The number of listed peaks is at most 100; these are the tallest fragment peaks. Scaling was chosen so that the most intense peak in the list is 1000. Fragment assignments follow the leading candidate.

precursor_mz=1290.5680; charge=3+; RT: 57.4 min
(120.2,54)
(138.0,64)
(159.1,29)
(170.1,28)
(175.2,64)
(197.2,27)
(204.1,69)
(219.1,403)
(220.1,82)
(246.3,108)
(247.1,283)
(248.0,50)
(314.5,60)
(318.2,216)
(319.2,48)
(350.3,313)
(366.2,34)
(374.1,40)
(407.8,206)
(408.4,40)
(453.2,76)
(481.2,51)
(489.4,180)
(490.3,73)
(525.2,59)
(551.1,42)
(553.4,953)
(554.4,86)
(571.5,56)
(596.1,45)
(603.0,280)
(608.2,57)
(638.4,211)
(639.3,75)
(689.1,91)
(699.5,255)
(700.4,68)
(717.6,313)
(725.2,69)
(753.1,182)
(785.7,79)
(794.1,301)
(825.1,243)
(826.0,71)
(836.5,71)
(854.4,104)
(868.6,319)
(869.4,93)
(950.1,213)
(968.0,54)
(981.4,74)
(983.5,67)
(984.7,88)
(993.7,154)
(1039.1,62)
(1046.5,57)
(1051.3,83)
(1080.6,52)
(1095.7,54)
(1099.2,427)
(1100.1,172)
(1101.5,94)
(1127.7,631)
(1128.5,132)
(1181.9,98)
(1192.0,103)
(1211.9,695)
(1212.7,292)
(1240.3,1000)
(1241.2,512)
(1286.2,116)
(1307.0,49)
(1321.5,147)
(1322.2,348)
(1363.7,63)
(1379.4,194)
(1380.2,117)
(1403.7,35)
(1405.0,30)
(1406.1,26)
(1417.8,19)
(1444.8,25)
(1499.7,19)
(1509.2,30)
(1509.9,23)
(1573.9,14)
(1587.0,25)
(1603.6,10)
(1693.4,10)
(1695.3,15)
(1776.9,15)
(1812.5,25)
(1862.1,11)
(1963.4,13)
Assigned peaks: 175.2: y1; 246.3: y2; 699.5: y6; 350.3: y6 2+; 407.8: y7 2+; 489.4: y8 2+; 553.4: y10 2+; 603.0: y11 2+; 638.4: y12 2+; 689.1: y13 2+; 717.6: y14 2+; 753.1: y15 2+; 825.1: y17 2+; 868.6: y18 2+; 950.1: y19 2+; 993.7: y20 2+; 1051.3: y21 2+; 1099.2: y22 2+; 1127.7: y23 2+; 1211.9: y25 2+; 1240.3: y26 2+; 1322.2: y27 2+; 1379.4: y28 2+; 247.1: b2; 318.2: b3; 481.2: b4; 596.1: b5; 725.2: b6; 854.4: b7; 983.5: b8; 984.7: y20-H2O 2+; 836.5: b7-H2O; 219.1: a2; 453.2: a4; 700.4: y6 isotope
Best candidate: FVAYDEEEEDYGPAGPN(+0.98)SYSGSAGTAVGAYDAPREAR (0.45); or FVAYDEEEEDYGPAGPNSYSGSAGTAVGAYDAPREAR selected as M+1 (0.40)
Either deamidation, or the instrument picked a heavier isotope.
Source protein: Afadin (Afdn, Q9QZQ1) | Taxon: Mus musculus | Precursor neutral mass: 3868.682 Da

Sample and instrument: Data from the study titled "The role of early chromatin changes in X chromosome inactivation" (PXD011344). The sample derives from Mus musculus. Sample conditions: strain: TX1072 female embryonic stem cell line or derived clone; material: embryonic stem cell nuclear extract; extract: anti-FLAG immunoprecipitation, on-bead digest. The sample was digested using trypsin. The fragmentation method was HCD, and the measurements were made on Orbitrap Fusion. Fragment tolerance: 0.5 m/z.